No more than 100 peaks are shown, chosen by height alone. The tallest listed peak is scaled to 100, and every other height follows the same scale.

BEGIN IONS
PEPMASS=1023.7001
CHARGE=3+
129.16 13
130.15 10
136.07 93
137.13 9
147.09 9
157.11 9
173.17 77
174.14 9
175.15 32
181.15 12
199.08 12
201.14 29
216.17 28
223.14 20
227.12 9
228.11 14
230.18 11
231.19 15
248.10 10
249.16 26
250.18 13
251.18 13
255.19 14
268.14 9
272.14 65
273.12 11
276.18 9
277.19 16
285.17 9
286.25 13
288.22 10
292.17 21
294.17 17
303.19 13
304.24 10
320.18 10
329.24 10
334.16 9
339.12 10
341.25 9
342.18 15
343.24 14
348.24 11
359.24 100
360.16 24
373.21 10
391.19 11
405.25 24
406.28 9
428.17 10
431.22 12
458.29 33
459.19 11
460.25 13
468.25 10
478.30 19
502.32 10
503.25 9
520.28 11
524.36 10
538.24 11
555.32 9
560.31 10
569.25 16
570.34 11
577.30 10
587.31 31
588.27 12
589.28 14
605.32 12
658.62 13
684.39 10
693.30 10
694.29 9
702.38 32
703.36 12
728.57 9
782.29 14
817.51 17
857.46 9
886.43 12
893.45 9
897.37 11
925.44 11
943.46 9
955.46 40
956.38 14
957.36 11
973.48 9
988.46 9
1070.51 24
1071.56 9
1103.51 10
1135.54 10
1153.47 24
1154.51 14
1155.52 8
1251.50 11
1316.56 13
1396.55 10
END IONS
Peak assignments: nothing assigned
Candidates: no reliable match
Neutral mass: 3068.078 Da

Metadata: Sample species: Mus musculus. Note that the instrument was Orbitrap Fusion Lumos. MS2 resolution: low (0.5 m/z tolerance).